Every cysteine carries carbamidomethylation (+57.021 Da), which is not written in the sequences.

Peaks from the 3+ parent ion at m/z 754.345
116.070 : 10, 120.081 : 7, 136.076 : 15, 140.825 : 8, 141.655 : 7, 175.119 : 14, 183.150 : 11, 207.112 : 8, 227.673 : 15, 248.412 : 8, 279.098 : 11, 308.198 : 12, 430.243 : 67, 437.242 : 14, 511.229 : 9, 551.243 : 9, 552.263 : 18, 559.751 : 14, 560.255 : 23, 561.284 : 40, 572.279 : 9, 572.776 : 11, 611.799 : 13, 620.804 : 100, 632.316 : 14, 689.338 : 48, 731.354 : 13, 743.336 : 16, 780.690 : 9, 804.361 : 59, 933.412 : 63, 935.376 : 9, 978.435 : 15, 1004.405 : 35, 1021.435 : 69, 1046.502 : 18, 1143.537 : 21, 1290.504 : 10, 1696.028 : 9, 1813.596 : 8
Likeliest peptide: SPWSNK[Carbamyl]YDPPLEDGAMPSAR (prob. 0.65); alternatively [Carbamyl]-SPWSNKYDPPLEDGAMPSAR (prob. 0.20); alternatively anything else (prob. 0.15)
Too few site-determining ions to place the modification firmly.
Protein's organism: Homo sapiens
Fragment matches for the first candidate:
m/z 136.076: imm Y
m/z 175.119: y1
m/z 207.112: y4-NH3 2+
m/z 279.098: int YD
m/z 308.198: int PPL
m/z 430.243: y4
m/z 437.242: int PPLE
m/z 511.229: b8 2+
m/z 551.243: b9-NH3 2+
m/z 552.263: int PPLED
m/z 559.751: b9 2+
m/z 561.284: y5
m/z 572.279: y11 2+
m/z 572.776: y11 2+ isotope
m/z 611.799: y12-H2O 2+
m/z 620.804: y12 2+
m/z 632.316: y6
m/z 689.338: y7
m/z 743.336: b6
m/z 804.361: y8
m/z 933.412: y9
m/z 1004.405: b8-NH3
m/z 1021.435: b8
m/z 1046.502: y10
m/z 1143.537: y11

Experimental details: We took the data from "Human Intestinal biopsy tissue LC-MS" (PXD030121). Derived from Homo sapiens. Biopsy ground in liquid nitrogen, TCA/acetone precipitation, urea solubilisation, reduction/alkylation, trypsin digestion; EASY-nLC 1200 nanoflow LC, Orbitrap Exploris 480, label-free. Sample details: material: colon biopsy tissue; clinical group: severe ulcerative colitis; treatment: none (no infliximab history). Enzyme: trypsin. Acquisition details: instrument Orbitrap Exploris 480, fragmentation HCD.